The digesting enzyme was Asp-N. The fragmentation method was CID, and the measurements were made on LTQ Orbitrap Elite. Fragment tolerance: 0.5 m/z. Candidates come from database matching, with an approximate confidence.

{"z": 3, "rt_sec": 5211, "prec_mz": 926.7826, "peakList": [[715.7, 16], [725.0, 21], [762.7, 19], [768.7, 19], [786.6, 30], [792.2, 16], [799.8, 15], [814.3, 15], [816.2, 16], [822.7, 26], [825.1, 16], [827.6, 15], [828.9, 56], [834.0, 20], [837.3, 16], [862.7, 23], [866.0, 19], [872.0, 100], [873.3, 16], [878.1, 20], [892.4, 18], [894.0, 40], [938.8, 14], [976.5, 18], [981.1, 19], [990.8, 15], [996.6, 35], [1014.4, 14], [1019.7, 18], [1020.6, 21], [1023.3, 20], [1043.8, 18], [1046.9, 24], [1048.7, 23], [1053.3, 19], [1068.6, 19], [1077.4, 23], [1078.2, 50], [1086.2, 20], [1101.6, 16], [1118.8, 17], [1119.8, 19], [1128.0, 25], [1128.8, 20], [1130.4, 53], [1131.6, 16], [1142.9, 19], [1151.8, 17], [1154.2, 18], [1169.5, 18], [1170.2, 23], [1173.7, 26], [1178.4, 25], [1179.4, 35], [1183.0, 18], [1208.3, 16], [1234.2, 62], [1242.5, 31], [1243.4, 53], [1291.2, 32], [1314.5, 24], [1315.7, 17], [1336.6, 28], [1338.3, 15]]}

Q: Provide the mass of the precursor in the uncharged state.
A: 2777.326 Da [(m/z − 1.00728) × 3].

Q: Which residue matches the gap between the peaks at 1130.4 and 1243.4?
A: It works out to 113.0, which fits leucine or isoleucine (L/I) (residue mass 113.1).

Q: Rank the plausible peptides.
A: PTISC[+57.0215]DKEELYKALGREYTTQEF
How sure: secure
Lower-ranked matches: nothing close

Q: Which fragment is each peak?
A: 1130.4 = y_9; 1243.4 = y_10; 1314.5 = y_11; 1053.3 = y_17++; 1234.2 = y_20++; 1336.6 = b_11; 825.1 = b_14++; 1077.4 = b_18++; 1128.0 = b_19++; 1178.4 = b_20++; 1242.5 = b_21++; 828.9 = b_21+++; 872.0 = b_22+++; 1315.7 = y_11 iso1

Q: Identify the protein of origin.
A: Phenylalanine--tRNA ligase beta subunit (frs1, O42849), residues 2 to 24.

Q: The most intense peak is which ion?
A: The peak at m/z 872.0 is assigned to b_22+++, which represents the first 22 residues (PTISCDKEELYKALGREYTTQE), charge 3+.

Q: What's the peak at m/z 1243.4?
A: The peak at m/z 1243.4 comes from y_10, that is, the last 10 residues (LGREYTTQEF), charge 1+.